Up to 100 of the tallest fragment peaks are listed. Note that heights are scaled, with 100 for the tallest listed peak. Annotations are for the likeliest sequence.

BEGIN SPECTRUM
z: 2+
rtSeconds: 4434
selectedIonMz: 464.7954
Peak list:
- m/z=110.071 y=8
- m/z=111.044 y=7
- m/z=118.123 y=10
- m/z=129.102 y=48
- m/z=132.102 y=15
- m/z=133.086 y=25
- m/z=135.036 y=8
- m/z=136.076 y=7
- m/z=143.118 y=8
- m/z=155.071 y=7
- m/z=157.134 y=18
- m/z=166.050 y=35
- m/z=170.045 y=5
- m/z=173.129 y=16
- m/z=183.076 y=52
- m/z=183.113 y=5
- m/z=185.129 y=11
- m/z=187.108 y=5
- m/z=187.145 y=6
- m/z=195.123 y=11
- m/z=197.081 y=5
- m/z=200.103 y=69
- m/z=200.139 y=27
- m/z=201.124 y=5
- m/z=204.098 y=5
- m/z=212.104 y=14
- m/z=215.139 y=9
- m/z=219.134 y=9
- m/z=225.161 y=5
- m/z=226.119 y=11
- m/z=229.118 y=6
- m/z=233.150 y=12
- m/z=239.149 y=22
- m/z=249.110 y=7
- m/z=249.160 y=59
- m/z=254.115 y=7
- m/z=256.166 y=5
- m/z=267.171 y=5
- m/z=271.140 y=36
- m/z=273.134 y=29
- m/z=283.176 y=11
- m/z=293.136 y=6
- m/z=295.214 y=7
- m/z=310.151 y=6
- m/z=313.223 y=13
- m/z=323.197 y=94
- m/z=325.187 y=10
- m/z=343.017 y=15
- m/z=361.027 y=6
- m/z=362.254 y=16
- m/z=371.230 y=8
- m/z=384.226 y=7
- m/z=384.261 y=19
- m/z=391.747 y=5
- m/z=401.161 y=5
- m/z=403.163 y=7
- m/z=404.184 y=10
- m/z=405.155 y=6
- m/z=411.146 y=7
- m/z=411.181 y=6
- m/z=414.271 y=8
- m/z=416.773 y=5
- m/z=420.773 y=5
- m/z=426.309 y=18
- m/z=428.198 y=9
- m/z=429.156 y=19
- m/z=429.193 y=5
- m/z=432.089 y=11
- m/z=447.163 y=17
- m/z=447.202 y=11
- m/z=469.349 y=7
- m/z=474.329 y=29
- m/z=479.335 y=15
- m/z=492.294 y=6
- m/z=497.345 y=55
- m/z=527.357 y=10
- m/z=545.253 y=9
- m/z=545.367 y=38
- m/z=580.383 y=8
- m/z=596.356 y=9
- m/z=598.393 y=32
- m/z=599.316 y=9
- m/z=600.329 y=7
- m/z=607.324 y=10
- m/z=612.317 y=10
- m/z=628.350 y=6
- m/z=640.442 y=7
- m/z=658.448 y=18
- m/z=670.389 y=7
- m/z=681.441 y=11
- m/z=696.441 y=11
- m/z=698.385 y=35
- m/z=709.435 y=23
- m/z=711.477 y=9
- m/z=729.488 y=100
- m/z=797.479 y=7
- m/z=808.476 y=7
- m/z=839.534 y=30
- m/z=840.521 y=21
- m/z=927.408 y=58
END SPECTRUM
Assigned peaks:
132.102 y1
233.150 y2
474.329 y4
545.367 y5
658.448 y6
729.488 y7
200.103 b2
271.140 b3
384.226 b4
696.441 b7
215.139 y2-H2O
527.357 y5-H2O
640.442 y6-H2O
711.477 y7-H2O
839.534 y8-H2O
840.521 y8-NH3
183.076 b2-NH3
254.115 b3-NH3
283.176 b6-H2O^2
256.166 int ALA
313.223 int LAK
384.261 int ALAK
414.271 int AKLT
426.309 int LAKL
Top hit: AQALAKLTI, 99%
Theoretical neutral mass: 927.5753 Da | Explained intensity: 34% | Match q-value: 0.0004 | Protein's organism: Homo sapiens | Observed mass: 927.576 Da | Residues whose order the peaks leave open: A1-Q2, K6-L7

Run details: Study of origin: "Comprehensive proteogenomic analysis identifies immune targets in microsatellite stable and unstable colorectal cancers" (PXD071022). The biological material was derived from Homo sapiens. The sample: material: primary tumor tissue (colon); clinical group: colorectal adenocarcinoma; extract: HLA class I peptides (W6/32 immunoprecipitation). There was no protease digestion in this experiment. The peptides were measured on Orbitrap Ascend.